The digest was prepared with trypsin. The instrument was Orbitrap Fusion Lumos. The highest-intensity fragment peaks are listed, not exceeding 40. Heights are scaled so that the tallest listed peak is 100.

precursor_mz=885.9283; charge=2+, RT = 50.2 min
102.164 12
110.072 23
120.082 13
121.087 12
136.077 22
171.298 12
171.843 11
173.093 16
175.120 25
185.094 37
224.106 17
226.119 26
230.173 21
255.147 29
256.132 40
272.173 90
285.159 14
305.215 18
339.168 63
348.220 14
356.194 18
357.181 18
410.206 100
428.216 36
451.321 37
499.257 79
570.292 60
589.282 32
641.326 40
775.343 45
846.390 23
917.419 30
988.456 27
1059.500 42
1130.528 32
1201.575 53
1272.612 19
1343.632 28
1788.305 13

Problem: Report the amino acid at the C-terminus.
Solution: Arginine, symbol R.

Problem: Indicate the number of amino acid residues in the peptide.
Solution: 20 amino acid residues.

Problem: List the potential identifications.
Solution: (+42.01)-AAATAAAAAAAAAGEGMEPR
Estimated confidence: confident
Could also be: none in contention

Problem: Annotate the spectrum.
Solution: y1 at 175.120; y2 at 272.173; y5 at 589.282; y7 at 775.343; y8 at 846.390; y9 at 917.419; y10 at 988.456; y11 at 1059.500; y12 at 1130.528; y13 at 1201.575; y14 at 1272.612; y15 at 1343.632; b2 at 185.094; b3 at 256.132; b4 at 357.181; b5 at 428.216; b6 at 499.257; b7 at 570.292; b8 at 641.326; y2-NH3 at 255.147; b4-H2O at 339.168; b5-H2O at 410.206; int. AT at 173.093; int. AAAA at 285.159

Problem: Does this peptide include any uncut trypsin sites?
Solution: Zero.

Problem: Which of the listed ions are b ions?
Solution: b2, b3, b4, b5, b6, b7 and b8.

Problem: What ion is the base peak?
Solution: Ion: b5-H2O. m/z: 410.206. Corresponds to the first 5 residues (AAATA), charge 1+ after loss of water.